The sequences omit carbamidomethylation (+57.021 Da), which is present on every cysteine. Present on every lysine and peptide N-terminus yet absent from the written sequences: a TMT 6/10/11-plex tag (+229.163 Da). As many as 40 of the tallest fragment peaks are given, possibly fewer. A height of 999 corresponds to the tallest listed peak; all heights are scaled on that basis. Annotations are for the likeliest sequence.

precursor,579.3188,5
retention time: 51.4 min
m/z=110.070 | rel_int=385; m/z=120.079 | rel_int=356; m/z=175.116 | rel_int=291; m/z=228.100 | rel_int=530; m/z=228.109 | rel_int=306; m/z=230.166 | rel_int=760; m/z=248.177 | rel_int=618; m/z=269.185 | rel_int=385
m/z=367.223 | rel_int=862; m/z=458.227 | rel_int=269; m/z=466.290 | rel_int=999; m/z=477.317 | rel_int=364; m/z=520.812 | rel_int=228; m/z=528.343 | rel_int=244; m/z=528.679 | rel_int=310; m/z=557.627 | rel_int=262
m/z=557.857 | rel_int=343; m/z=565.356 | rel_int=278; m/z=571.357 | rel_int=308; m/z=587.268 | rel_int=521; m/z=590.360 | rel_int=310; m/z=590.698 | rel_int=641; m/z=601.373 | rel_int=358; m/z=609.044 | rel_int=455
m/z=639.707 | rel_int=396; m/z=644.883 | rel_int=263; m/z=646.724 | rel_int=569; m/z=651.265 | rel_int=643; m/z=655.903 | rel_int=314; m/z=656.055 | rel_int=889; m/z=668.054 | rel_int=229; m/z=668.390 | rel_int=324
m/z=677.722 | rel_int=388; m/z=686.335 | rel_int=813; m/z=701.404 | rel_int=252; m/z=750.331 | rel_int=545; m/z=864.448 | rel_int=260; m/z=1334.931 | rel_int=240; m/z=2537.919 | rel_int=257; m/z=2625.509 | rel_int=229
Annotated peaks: {"b2": 466.290, "b1": 367.223, "y6-CH4SO": 686.335, "whole tag": 230.166, "y5": 651.265, "b10 3+ isotope": 590.698, "y6": 750.331, "y5-CH4SO": 587.268, "immonium H": 110.070, "immonium F": 120.079, "b10 3+": 590.360, "b8 3+ isotope": 528.679, "b9 3+": 571.357, "y1": 175.116, "b3": 565.356, "y4-CH4SO": 458.227, "b8 3+": 528.343}
Candidate peptides:
1. HVVFGKVKEGM(+15.99)NIVEAM(+15.99)ER, 0.90
Mods: oxidation on M11 and oxidation on M17
Formula: C119[13C]12H217N30[15N]3O35S2
Monoisotopic mass: 2891.5970 Da
Mass error: -13.6 ppm
Cleavages seen: 9 of 18
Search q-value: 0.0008
Protein match: Peptidyl-prolyl cis-trans isomerase A (Ppia, P17742)
Location: 126-144
Order taken from the database: F4-K8, M11-I13, E15-E18

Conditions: Sample organism: Mus musculus. Recorded for this sample: run type: fraction series; material: striatum; mixed conditions: vehicle + L-dopa and sitagliptin + L-dopa; fraction: fraction 03. Protein cleavage by trypsin. MS/MS on Orbitrap Exploris 240, fragmentation by HCD.